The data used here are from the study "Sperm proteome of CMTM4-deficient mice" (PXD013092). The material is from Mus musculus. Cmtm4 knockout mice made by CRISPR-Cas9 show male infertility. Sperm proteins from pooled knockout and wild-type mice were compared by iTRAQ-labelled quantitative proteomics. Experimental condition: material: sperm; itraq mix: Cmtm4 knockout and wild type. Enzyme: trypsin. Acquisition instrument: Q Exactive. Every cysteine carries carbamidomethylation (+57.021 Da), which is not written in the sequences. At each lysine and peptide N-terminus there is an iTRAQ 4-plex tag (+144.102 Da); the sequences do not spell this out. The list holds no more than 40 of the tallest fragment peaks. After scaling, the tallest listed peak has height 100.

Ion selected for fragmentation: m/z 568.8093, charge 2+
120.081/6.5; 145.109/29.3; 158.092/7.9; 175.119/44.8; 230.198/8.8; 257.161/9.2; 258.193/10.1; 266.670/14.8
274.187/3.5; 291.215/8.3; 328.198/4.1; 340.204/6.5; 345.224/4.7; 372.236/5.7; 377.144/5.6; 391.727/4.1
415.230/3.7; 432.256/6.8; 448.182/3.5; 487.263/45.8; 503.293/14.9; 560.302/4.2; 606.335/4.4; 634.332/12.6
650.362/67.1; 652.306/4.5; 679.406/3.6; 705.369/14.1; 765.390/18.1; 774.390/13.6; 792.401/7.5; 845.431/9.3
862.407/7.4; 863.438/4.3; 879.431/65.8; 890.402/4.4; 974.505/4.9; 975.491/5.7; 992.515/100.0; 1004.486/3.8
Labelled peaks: y1 +R 175.119, y2 +V 274.187, y3 +A 345.224, y4 +S 432.256, y5 +A 503.293, y6 +F 650.362, y7 +D 765.390, y8 +N 879.431, b1 +L 258.193, b2 +N 372.236, b3 +D 487.263, b4 +F 634.332, b5 +A 705.369, b6 +S 792.401, b7 +A 863.438, y1-NH3 158.092, y2-NH3 257.161, y3-NH3 328.198, y4-NH3 415.230, y8-NH3 862.407, b6-H2O 774.390, b7-H2O 845.431, a1 230.198, a4 606.335, parent-NH3^2 560.302, int(NDF) 377.144, int(NDFA) 448.182, imm(F) 120.081, cleaved tag 145.109
Top candidate: LNDFASAVR
Estimated probability: 99%
Close rivals: none
Modifications: only the fixed ones
Formula: C47[13C]3H81N14[15N]O15
Matched intensity: 73%
Cleavages seen: 8 of 8
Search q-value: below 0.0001
Species: Mus musculus
Neutral mass: 1135.604 Da
Order taken from the database: none